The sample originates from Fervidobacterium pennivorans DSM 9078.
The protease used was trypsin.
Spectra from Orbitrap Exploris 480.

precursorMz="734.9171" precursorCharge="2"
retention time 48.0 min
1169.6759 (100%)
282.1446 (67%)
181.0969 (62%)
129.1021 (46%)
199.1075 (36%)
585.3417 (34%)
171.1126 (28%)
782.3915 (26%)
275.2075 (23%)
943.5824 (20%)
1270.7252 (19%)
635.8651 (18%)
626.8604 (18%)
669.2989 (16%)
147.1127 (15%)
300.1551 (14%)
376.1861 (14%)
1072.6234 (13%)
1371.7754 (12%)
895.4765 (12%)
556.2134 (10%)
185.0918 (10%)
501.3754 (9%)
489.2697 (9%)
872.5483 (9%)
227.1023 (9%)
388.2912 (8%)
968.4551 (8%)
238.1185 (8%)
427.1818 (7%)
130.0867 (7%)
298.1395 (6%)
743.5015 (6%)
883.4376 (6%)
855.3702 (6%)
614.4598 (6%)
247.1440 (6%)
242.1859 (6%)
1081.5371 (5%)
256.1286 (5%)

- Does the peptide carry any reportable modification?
  No.

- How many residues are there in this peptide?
  The peptide is 13 residues long.

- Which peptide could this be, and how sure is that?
  PTTPEAEEILIKK
Confidence: 99%

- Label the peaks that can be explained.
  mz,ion
129.1021,y1-H2O
130.0867,y1-NH3
147.1127,y1
171.1126,a2
181.0969,b2-H2O
199.1075,b2
227.1023,internal PE
242.1859,internal IK
275.2075,y2
282.1446,b3-H2O
298.1395,internal PEA
300.1551,b3
388.2912,y3
427.1818,internal PEAE
501.3754,y4
585.3417,y10^2
614.4598,y5
626.8604,y11-H2O^2
635.8651,y11^2
743.5015,y6
855.3702,b8
872.5483,y7
943.5824,y8
968.4551,b9
1072.6234,y9
1081.5371,b10
1169.6759,y10
1270.7252,y11
1371.7754,y12

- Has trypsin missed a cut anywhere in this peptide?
  After K12; 1 in total.

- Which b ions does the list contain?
  b2, b3, b8, b9 and b10.